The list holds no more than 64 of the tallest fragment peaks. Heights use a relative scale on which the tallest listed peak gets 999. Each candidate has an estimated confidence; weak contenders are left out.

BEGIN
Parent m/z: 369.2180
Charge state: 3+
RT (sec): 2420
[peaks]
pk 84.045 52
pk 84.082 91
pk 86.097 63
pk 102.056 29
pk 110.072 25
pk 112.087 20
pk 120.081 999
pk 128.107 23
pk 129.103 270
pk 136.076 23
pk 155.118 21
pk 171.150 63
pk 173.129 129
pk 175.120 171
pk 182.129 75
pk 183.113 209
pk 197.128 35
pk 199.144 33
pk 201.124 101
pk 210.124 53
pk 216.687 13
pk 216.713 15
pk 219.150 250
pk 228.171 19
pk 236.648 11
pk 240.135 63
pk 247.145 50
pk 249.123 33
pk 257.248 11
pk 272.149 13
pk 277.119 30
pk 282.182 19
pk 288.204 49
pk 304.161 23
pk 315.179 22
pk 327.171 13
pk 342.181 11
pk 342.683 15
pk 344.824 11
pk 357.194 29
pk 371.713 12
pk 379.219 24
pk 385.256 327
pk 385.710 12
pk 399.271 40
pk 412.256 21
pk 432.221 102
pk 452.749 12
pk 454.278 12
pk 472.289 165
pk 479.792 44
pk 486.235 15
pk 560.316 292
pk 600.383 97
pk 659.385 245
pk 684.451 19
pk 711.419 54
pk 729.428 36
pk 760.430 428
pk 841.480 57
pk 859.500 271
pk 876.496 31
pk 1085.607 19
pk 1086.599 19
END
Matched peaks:
ion	m/z
y1 +R	175.120
y2 +E	304.161
y3 +Q	432.221
y4 +K	560.316
y5 +V	659.385
y6 +T	760.430
y7 +V	859.500
y8²⁺ +V	479.792
b2 +FV	247.145
y4-NH3²⁺	272.149
y6-H2O²⁺	371.713
a2	219.150
int VV-CO	171.150
int VT-CO	173.129
int VT-H2O	183.113
int VV	199.144
int VT	201.124
int VK	228.171
immonium E-H2O	84.045
immonium K-NH3	84.082
immonium E	102.056
immonium R-NH3	112.087
immonium F	120.081
Interpretation: FVVTVKQER
Certainty: very strong, 99%
Molecular formula: C50H84N14O14
Mass error: +2.7 ppm
Bonds covered: 8 of 8
Protein's organism: Homo sapiens
Neutral mass: 1104.632 Da
Order not shown by the fragments: none

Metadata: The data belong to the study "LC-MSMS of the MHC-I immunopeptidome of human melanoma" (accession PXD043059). Species of origin: Homo sapiens. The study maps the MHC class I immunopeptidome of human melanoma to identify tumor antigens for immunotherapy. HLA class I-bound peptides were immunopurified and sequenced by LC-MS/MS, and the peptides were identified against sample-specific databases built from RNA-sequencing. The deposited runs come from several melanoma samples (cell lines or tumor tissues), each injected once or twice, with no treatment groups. Conditions of this sample: extract: MHC class I immunoprecipitated peptides. Note that the peptides were measured with no protease digestion. Instrument of acquisition: orbitrap.